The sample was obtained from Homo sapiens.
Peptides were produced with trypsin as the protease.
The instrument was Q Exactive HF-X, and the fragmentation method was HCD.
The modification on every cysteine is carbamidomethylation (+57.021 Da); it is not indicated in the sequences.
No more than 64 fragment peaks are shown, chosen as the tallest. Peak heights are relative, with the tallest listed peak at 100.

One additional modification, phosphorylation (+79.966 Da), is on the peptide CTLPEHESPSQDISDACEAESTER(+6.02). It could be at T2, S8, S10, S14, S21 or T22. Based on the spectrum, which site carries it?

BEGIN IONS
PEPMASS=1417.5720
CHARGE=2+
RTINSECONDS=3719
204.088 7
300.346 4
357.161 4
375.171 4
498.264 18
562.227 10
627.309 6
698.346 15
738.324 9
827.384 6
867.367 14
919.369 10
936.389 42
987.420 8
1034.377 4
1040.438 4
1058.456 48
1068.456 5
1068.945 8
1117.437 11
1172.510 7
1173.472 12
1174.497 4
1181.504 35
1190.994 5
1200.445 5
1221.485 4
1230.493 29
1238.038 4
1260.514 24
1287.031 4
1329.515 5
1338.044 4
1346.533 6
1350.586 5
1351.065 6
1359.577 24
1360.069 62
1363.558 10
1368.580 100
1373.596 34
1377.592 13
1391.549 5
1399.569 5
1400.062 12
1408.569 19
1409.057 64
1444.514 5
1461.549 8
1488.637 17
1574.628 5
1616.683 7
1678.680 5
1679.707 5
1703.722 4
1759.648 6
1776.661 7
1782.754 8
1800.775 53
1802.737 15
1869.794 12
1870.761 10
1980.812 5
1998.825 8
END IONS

Ion evidence (b8 at 1034.377, y15 at 1703.722 and y16 at 1800.775) fits S8, not S10. b7 at 867.367, y19(2+) at 1117.437 and y21(2+) at 1230.493 will fit S8 but will not fit T2. Agreement with y11 at 1260.514, y12 at 1373.596 and y16 at 1800.775 is found for S8 but not for S14. Position of the modification: S8. Written out: CTLPEHES(+79.97)PSQDISDACEAESTER(+6.02).

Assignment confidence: 99%
Peak assignments: [(357.161, "b3-H2O"), (375.171, "b3"), (498.264, "y4"), (627.309, "y5"), (698.346, "y6"), (738.324, "b6"), (827.384, "y7"), (867.367, "b7"), (936.389, "b8-H3PO4"), (987.420, "y8"), (1034.377, "b8"), (1040.438, "y9-H2O"), (1058.456, "y9"), (1068.456, "y19-H3PO4(2+)"), (1117.437, "y19(2+)"), (1173.472, "y10"), (1181.504, "y21-H3PO4(2+)"), (1200.445, "b10-H2O"), (1221.485, "y21-H2O(2+)"), (1230.493, "y21(2+)"), (1238.038, "y22-H3PO4(2+)"), (1260.514, "y11"), (1287.031, "y22(2+)"), (1346.533, "b11"), (1363.558, "b12-H3PO4"), (1368.580, "parent-H3PO4(2+)"), (1373.596, "y12"), (1408.569, "parent-H2O(2+)"), (1409.057, "parent-NH3(2+)"), (1444.514, "b12-NH3"), (1461.549, "b12"), (1488.637, "y13"), (1574.628, "b13"), (1616.683, "y14"), (1678.680, "b15-H3PO4"), (1703.722, "y15"), (1759.648, "b15-NH3"), (1776.661, "b15"), (1782.754, "y16-H2O"), (1800.775, "y16"), (1869.794, "y17-H3PO4"), (1998.825, "y18-H3PO4")]